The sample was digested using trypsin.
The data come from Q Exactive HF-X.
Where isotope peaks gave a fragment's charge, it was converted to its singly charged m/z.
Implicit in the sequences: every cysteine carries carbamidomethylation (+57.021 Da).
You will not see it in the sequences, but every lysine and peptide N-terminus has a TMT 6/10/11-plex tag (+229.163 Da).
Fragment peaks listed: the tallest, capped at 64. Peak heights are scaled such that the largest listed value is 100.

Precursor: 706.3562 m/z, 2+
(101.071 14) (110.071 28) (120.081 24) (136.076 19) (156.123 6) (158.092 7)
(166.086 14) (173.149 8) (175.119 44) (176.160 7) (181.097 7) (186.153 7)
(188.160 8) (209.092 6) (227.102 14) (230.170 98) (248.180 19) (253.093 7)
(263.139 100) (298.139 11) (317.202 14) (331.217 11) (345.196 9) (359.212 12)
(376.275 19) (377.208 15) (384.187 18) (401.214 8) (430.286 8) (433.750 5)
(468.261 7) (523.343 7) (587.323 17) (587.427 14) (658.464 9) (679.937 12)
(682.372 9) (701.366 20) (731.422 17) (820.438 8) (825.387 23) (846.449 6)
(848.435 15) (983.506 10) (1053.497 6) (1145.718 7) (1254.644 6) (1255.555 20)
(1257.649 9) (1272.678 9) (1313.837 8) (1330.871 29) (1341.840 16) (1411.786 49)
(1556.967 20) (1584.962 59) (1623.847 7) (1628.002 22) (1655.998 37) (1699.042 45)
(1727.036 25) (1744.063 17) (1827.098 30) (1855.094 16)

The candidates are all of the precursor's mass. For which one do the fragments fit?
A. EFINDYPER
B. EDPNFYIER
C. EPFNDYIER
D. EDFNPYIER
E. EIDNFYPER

E, which is EIDNFYPER.

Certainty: 0.99
Labelled peaks: 175.119 y1+ +R, 401.214 y3+ +PE, 825.387 y6+ +NFY, 1053.497 y8+ +ID, 359.212 b1+ +E, 587.323 b3+ +ID, 701.366 b4+ +N, 848.435 b5+ +F, 158.092 y1-NH3+, 384.187 y3-NH3+, 331.217 a1+, 820.438 a5+, 120.081 imm. F, 136.076 imm. Y, 230.170 tag ion